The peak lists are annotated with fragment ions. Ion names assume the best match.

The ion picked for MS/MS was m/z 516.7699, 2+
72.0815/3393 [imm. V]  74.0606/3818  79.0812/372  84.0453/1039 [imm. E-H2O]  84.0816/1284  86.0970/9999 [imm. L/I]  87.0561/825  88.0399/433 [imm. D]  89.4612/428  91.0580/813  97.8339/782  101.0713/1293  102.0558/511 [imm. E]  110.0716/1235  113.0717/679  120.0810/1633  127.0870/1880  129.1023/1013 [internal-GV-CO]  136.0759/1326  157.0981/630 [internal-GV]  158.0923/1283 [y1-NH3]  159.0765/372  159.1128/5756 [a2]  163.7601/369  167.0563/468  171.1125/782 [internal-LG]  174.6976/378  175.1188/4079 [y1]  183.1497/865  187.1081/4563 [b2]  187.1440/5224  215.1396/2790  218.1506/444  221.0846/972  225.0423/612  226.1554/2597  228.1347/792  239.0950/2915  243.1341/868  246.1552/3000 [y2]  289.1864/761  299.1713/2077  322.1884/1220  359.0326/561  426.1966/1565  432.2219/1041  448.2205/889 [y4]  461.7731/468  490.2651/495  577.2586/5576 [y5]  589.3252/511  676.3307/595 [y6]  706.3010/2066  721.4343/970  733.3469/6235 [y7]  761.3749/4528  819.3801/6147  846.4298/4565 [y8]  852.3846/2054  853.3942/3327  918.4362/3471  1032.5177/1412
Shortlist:
  SVLGVESDAR: confident
Molecular formula: C42H73N13O17; Theoretical neutral mass: 1031.5247 Da; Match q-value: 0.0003; Stretches of unproven order: S1-V2, S7-D8

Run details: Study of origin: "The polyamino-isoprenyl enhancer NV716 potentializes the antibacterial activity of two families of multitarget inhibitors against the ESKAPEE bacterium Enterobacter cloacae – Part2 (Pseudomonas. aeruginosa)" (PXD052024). The sample is from Pseudomonas aeruginosa BWHPSA046. Target proteins of the cyclophostin/cyclipostin analog inhibitor probe CyC32yne were captured from a total lysate of Pseudomonas aeruginosa PAO1 by click-chemistry activity-based protein profiling. Probe-treated lysate was compared with a DMSO control lysate by label-free proteomics. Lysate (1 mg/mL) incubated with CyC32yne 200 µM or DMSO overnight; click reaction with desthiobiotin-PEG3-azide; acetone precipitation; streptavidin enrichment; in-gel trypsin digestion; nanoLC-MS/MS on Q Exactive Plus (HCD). Conditions of this sample: strain: PAO1; material: total cell lysate; extract: streptavidin enrichment of desthiobiotin-clicked proteins. The protein sample was treated with trypsin for digestion. Instrument = Q Exactive Plus. Processing: isotope clusters collapsed and converted to charge 1; other peaks left as measured.